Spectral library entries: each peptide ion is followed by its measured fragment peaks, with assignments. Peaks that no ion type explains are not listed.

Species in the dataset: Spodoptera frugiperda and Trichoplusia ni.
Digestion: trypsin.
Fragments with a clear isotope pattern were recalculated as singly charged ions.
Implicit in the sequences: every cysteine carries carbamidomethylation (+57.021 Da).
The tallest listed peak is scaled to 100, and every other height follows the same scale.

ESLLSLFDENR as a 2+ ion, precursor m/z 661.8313
120.081|18 (imm F)
158.092|5 (y1-NH3)
173.129|11 (SL-CO internal)
175.119|27 (y1)
183.113|5 (SL-H2O internal)
189.087|9 (a2)
199.071|32 (b2-H2O)
199.180|10 (LL-CO internal)
201.123|14 (SL internal)
217.082|21 (b2)
227.176|4 (LL internal)
245.077|4 (DE internal)
272.135|8 (y2-NH3)
289.162|25 (y2)
296.196|5 (SLL-H2O internal)
312.155|37 (b3-H2O)
314.207|4 (SLL internal)
330.165|13 (b3)
401.176|4 (y3-NH3)
418.204|33 (y3)
512.274|3 (b5-H2O)
516.204|3 (y4-NH3)
533.231|16 (y4)
680.299|42 (y5)
793.383|30 (y6)
862.403|3 (y7-H2O)
863.391|5 (y7-NH3)
880.415|100 (y7)
975.486|4 (y8-H2O)
993.499|36 (y8)
1106.590|6 (y9)
Conf.: almost certain

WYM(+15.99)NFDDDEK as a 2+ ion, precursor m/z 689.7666
120.081|16 (imm F)
129.102|43 (y1-H2O)
130.086|24 (y1-NH3)
136.076|51 (imm Y)
147.113|35 (y1)
159.092|100 (imm W)
258.145|46 (y2-H2O)
276.156|38 (y2)
322.156|46 (a2)
350.151|7 (b2)
391.182|19 (y3)
433.186|11 (b3-CH4SO)
493.158|5 (FDDD internal)
497.184|5 (b3)
506.211|22 (y4)
621.236|21 (y5)
768.303|17 (y6)
865.314|7 (y7-NH3)
882.348|26 (y7)
965.384|31 (y8-CH4SO)
1029.387|12 (y8)
1128.447|21 (y9-CH4SO)
1192.446|7 (y9)
Conf.: almost certain

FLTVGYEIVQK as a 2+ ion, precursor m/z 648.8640
120.081|100 (imm F)
129.102|38 (y1-H2O)
130.086|12 (y1-NH3)
136.076|51 (imm Y)
147.113|19 (y1)
173.129|25 (TV-CO internal)
183.113|5 (TV-H2O internal)
187.144|12 (LT-CO internal)
193.097|5 (GY-CO internal)
197.129|6 (LT-H2O internal)
201.123|11 (TV internal)
215.139|12 (LT internal)
221.090|7 (GY internal)
228.134|7 (VQ internal)
233.165|60 (a2)
243.133|6 (EI internal)
257.161|8 (y2-H2O)
258.145|17 (y2-NH3)
261.160|28 (b2)
275.168|16 (y2)
293.113|6 (YE internal)
344.197|19 (b3-H2O)
350.134|15 (GYE internal)
362.207|9 (b3)
374.240|16 (y3)
449.206|6 (VGYE internal)
463.219|11 (GYEI internal)
487.323|7 (y4)
500.284|23 (b5-H2O)
616.363|5 (y5)
836.449|24 (y7)
917.503|7 (y8-H2O)
935.515|7 (y8)
1036.569|11 (y9)
Conf.: almost certain

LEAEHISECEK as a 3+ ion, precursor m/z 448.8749
110.072|100 (imm H)
129.102|45 (y1-H2O)
130.087|29 (y1-NH3)
133.043|16 (imm C(cam))
147.113|35 (y1)
173.092|20 (EA-CO internal)
183.076|9 (EA-H2O internal)
199.072|5 (SE-H2O internal)
201.087|12 (EA internal)
215.139|58 (a2)
217.082|5 (SE internal)
223.155|25 (HI-CO internal)
243.134|16 (b2)
249.098|17 (EH-H2O internal)
251.150|26 (HI internal)
258.145|17 (y2-H2O)
267.109|18 (EH internal)
276.155|15 (y2)
290.081|13 (EC internal)
320.136|12 (AEH-H2O internal)
338.146|38 (AEH internal)
377.112|8 (SEC internal)
436.186|32 (y3)
451.233|5 (AEHI internal)
547.219|6 (y4-H2O)
551.745|10 (y9++)
552.273|8 (a5)
562.262|10 (b5-H2O)
565.228|11 (y4)
580.272|12 (b5)
634.250|6 (y5-H2O)
652.260|97 (y5)
765.344|63 (y6)
884.396|5 (y7-H2O)
902.403|89 (y7)
1013.431|10 (y8-H2O)
1031.443|8 (y8)
1213.516|26 (y10-H2O)
1231.526|8 (y10)
Conf.: almost certain

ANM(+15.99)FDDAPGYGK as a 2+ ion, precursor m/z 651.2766
120.081|35 (imm F)
129.103|61 (y1-H2O)
130.087|29 (y1-NH3)
136.076|31 (imm Y)
147.113|46 (y1)
158.093|19 (a2)
169.061|16 (b2-NH3)
186.088|39 (b2)
186.123|12 (y2-H2O)
204.135|55 (y2)
316.096|11 (b3-NH3)
318.144|11 (PGY internal)
333.123|28 (b3)
367.198|26 (y3)
424.221|14 (y4)
521.273|100 (y5)
592.312|37 (y6)
707.338|21 (y7)
822.363|45 (y8)
969.432|42 (y9)
1052.468|23 (y10-CH4SO)
Conf.: almost certain

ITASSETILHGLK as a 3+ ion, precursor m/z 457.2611
110.072|100 (imm H)
129.102|57 (y1-H2O)
130.086|40 (y1-NH3)
147.113|65 (y1)
187.144|81 (a2)
197.128|29 (b2-H2O)
215.139|32 (b2)
317.218|37 (y3)
454.278|57 (y4)
567.361|35 (y5)
680.445|19 (y6)
781.493|39 (y7)
892.524|15 (y8-H2O)
910.533|14 (y8)
997.568|19 (y9)
1084.599|22 (y10)
Conf.: almost certain